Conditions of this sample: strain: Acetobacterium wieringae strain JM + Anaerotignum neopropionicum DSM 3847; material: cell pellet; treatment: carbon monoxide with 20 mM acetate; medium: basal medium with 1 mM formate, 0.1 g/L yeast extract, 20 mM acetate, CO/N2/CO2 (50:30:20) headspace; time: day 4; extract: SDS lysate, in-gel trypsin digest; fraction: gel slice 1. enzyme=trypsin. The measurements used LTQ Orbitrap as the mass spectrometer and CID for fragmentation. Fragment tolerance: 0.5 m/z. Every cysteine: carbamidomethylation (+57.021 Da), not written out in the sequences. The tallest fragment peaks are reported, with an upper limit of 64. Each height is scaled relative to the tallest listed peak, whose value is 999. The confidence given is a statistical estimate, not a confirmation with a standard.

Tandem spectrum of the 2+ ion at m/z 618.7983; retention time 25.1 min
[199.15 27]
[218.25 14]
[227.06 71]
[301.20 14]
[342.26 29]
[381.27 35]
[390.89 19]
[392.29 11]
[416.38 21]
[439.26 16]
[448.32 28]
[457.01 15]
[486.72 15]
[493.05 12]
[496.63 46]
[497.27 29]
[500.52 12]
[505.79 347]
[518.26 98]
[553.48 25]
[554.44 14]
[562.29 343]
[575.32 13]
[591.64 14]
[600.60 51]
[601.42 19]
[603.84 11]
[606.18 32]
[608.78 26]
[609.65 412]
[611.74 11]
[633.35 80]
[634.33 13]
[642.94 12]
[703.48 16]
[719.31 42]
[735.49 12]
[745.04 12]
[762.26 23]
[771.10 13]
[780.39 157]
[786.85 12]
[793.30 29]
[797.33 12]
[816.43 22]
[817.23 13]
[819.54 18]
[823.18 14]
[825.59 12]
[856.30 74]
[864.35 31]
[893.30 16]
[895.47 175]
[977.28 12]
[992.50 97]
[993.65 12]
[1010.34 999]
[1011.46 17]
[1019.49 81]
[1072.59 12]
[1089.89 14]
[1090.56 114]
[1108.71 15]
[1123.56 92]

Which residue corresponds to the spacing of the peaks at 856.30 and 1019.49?
Observed 163.19, residue mass 163.06, matched to tyrosine (Y).

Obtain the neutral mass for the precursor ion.
The neutral mass is 1235.582 Da, from (m/z − 1.00728) × 2.

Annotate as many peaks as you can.
m/z 381.27: y3 +YAK
m/z 518.26: y4 +H
m/z 633.35: y5 +D
m/z 780.39: y6 +F
m/z 895.47: y7 +D
m/z 448.32: y7++
m/z 1010.34: y8 +D
m/z 505.79: y8++
m/z 1123.56: y9 +L
m/z 562.29: y9++
m/z 342.26: b3 +ILD
m/z 719.31: b6 +DFD
m/z 856.30: b7 +H
m/z 1019.49: b8 +Y
m/z 1090.56: b9 +A
m/z 762.26: y6-H2O
m/z 992.50: y8-H2O
m/z 553.48: y9-H2O++
m/z 199.15: a2
m/z 609.65: prec-H2O++
m/z 634.33: y5 13C
m/z 993.65: y8-H2O 13C
m/z 1011.46: y8 13C

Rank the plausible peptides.
* ILDDFDHYAK (confidence 99%)

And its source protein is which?
Glutamate synthase large subunit (gltB, A0A5D0WR39, Acetobacterium wieringae), residues 1472 to 1481 (other genes whose proteins hold it: 1).

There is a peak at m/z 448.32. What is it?
For m/z 448.32, the assignment is y7++: the last 7 residues (DFDHYAK), charge 2+.

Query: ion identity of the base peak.
At m/z 1010.34: y8, corresponding to the last 8 residues (DDFDHYAK), charge 1+.